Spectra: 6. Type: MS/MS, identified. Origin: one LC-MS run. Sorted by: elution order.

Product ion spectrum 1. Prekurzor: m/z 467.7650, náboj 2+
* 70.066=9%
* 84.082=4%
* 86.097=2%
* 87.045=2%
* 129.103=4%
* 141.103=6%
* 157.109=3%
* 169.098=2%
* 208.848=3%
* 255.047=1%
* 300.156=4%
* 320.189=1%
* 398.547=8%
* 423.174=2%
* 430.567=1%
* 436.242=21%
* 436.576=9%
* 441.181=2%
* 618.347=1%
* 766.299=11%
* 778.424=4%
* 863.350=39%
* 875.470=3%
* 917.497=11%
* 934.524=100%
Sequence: RPAPGRPPS
How sure: probable, 90%
Formula: C40H67N15O11 | Calculated monoisotopic mass: 933.5144 Da | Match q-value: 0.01
Peak assignments: {"p": 934.524, "imm. P": 70.066, "y8": 778.424, "y3": 300.156, "b6-NH3": 618.347}

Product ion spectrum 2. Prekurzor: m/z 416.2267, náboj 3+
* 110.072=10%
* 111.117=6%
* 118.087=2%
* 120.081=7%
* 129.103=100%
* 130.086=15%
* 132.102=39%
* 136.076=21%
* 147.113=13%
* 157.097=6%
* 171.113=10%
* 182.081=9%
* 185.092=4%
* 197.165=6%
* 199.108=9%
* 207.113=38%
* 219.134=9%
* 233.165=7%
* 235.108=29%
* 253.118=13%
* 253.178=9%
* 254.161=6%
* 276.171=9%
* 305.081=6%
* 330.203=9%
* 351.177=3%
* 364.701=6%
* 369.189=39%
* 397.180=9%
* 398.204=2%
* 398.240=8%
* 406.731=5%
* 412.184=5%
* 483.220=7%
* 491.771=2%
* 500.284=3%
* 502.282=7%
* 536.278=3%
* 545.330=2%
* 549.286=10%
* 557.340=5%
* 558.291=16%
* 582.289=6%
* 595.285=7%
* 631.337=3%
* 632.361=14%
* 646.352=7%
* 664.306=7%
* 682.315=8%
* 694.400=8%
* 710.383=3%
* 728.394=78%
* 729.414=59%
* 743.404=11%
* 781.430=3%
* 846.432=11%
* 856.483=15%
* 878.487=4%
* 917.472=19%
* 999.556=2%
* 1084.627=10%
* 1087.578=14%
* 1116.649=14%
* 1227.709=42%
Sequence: RPDPSHRAPTL
How sure: confident, 99%
Formula: C53H87N19O16 | Calculated monoisotopic mass: 1245.6578 Da | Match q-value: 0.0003
Peak assignments: {"b3": 369.189, "y1": 132.102, "b8": 917.472, "b10++": 558.291, "b7": 846.432, "b10-H2O++": 549.286, "imm. H": 110.072, "y3": 330.203, "y6": 694.400, "b2": 254.161, "y5": 557.340, "y8": 878.487, "y7": 781.430, "b3-H2O": 351.177}

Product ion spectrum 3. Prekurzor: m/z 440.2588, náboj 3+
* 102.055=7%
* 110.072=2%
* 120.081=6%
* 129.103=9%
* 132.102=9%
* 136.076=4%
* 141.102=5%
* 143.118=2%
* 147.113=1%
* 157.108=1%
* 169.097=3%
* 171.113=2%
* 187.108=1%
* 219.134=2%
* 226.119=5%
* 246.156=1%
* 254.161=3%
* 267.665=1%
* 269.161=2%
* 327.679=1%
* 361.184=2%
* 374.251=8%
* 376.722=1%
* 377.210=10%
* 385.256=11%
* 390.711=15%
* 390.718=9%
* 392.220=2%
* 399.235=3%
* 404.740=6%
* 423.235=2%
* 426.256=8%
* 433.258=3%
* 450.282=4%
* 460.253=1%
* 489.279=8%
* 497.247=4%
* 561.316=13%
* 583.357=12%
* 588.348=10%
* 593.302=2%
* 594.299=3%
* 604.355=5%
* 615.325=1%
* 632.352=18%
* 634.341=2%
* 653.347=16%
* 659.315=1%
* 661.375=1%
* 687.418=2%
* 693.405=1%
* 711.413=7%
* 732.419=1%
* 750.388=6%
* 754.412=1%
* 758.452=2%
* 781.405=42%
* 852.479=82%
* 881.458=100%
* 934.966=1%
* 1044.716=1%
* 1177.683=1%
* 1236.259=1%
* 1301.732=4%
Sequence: RLYQAVVDARK
How sure: probable, 90%
Formula: C58H99N19O16 | Calculated monoisotopic mass: 1317.7517 Da | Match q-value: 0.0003
Peak assignments: {"b5": 632.352, "b4": 561.316, "y5": 588.348, "y1-H2O": 129.103, "y3": 374.251, "y4": 489.279, "a5": 604.355, "imm. Y": 136.076, "b3": 433.258, "y6": 687.418, "y7": 758.452, "b5-NH3": 615.325, "y1": 147.113}

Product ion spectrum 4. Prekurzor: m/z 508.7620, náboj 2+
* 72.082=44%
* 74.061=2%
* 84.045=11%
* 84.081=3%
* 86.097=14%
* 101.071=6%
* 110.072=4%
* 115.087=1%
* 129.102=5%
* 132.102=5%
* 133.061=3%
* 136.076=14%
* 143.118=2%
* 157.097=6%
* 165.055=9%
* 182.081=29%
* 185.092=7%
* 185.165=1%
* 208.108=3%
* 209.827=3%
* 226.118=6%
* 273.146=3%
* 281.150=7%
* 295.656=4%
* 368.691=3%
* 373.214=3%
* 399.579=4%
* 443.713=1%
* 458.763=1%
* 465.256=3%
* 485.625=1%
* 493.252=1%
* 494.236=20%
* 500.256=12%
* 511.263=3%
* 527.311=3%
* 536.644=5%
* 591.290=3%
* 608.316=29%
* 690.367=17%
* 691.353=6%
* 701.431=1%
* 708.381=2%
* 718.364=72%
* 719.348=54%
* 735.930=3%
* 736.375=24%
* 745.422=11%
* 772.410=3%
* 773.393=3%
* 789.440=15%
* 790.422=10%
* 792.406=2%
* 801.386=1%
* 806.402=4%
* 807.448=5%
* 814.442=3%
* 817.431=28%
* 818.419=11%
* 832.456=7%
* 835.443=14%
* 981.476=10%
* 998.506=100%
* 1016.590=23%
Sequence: QPREPQVY
How sure: confident, 99%
Formula: C45H69N13O14 | Calculated monoisotopic mass: 1015.5087 Da | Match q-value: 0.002
Peak assignments: {"b6-H2O": 718.364, "b6-NH3": 719.348, "imm. V": 72.082, "y1": 182.081, "b5": 608.316, "b7-H2O": 817.431, "b6": 736.375, "b4-NH3": 494.236, "imm. Y": 136.076, "b7": 835.443, "imm. E-H2O": 84.045, "b7-NH3": 818.419, "y2": 281.150, "b2": 226.118, "a1": 101.071, "a7": 807.448, "b5-H2O++": 295.656, "y6-H2O": 773.393, "b5-NH3": 591.290, "b6++": 368.691, "b4": 511.263, "b2-H2O": 208.108, "a6": 708.381, "b4-H2O": 493.252}

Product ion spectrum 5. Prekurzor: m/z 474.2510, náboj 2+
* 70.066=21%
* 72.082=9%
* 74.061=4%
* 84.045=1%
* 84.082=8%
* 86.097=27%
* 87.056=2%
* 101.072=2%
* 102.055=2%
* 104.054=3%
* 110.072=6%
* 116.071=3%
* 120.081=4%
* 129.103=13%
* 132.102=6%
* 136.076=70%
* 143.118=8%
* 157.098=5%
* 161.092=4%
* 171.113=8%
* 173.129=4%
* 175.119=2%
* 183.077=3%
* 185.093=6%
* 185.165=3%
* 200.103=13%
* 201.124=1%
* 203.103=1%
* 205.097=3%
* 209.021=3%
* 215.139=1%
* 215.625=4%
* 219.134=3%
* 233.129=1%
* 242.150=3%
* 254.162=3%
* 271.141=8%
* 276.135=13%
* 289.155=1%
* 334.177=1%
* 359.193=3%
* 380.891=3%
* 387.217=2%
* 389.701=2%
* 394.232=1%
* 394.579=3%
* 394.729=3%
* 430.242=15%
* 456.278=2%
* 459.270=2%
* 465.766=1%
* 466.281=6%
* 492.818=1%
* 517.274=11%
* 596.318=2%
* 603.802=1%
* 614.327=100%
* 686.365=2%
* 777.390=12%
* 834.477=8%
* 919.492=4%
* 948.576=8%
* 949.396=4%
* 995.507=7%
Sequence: GLYPSPASR
How sure: confident, 99%
Formula: C42H66N12O13 | Calculated monoisotopic mass: 946.4872 Da | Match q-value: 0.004
Peak assignments: {"y6": 614.327, "imm. Y": 136.076, "imm. L/I": 86.097, "imm. P": 70.066, "y4": 430.242, "y7": 777.390, "y5": 517.274, "a2": 143.118, "b2": 171.113, "int PS": 185.093, "int PS-CO": 157.098, "y4++": 215.625, "y1": 175.119, "y6-H2O": 596.318, "b3": 334.177}

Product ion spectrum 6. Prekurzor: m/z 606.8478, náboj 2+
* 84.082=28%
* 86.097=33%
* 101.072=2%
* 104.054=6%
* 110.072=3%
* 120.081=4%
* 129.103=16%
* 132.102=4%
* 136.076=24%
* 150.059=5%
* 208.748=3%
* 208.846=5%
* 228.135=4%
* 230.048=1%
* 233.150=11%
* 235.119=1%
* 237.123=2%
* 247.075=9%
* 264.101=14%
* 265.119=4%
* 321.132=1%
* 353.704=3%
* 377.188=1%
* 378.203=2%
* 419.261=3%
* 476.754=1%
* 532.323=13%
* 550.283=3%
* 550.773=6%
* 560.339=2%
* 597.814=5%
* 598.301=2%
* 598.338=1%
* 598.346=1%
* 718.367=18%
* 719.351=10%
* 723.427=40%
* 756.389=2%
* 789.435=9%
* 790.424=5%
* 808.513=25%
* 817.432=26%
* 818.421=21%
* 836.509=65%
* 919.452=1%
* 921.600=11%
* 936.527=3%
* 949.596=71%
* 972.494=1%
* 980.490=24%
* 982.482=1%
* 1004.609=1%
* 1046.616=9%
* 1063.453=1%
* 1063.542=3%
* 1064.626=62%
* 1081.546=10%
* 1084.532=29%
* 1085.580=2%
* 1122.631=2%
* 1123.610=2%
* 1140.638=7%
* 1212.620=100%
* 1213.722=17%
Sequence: KPRNVQILNM
How sure: probable, 90%
Formula: C52H93N17O14S | Calculated monoisotopic mass: 1211.6809 Da | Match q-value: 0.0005
Peak assignments: {"b8": 949.596, "b7": 836.509, "b6": 723.427, "imm. L/I": 86.097, "imm. K-NH3": 84.082, "a7": 808.513, "y2": 264.101, "b9++": 532.323, "a8": 921.600, "b9-NH3": 1046.616, "y2-NH3": 247.075, "imm. M": 104.054, "y1": 150.059, "b6-NH3++": 353.704, "imm. Q": 101.072, "y3": 377.188, "p-NH3++": 598.338}

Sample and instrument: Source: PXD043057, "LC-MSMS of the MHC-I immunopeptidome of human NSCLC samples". The sample was obtained from Homo sapiens. The sample: material: lung tumor tissue; clinical group: non-small cell lung carcinoma; extract: MHC class I immunoprecipitation (W6/32), eluted peptides. The workflow contained no protease digestion step. What were the spectra measured on? orbitrap.